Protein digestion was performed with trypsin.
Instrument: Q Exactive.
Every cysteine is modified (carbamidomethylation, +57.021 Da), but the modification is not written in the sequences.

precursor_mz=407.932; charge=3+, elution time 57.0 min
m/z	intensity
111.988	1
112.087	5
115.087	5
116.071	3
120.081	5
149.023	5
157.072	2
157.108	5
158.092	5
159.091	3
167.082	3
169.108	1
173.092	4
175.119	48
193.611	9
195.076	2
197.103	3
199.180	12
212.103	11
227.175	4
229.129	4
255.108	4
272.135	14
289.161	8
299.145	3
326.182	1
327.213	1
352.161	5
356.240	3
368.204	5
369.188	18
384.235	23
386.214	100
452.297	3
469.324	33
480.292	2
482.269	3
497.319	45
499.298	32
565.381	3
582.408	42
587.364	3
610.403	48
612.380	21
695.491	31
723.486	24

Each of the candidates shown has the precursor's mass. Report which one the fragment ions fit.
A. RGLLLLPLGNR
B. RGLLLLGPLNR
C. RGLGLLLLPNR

Candidate C: RGLGLLLLPNR. Looking at matched b and y ions, we get 3 for A, 5 for B and 11 for C.

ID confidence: firm, 99%
Peak labels:
386.214 → y(3)
610.403 → b(6)
175.119 → y(1)
497.319 → b(5)
582.408 → a(6)
469.324 → a(5)
499.298 → y(4)
695.491 → a(7)
723.486 → b(7)
384.235 → b(4)
612.380 → y(5)
369.188 → y(3)-NH3
272.135 → y(2)-NH3
199.180 → int(LL-CO)
212.103 → int(PN)
193.611 → y(3)²⁺
289.161 → y(2)
368.204 → y(3)-H2O
112.087 → imm. R-NH3
158.092 → y(1)-NH3
157.108 → y(1)-H2O
227.175 → int(LL)
356.240 → a(4)
197.103 → b(2)-NH3
482.269 → y(4)-NH3
480.292 → b(5)-NH3
327.213 → b(3)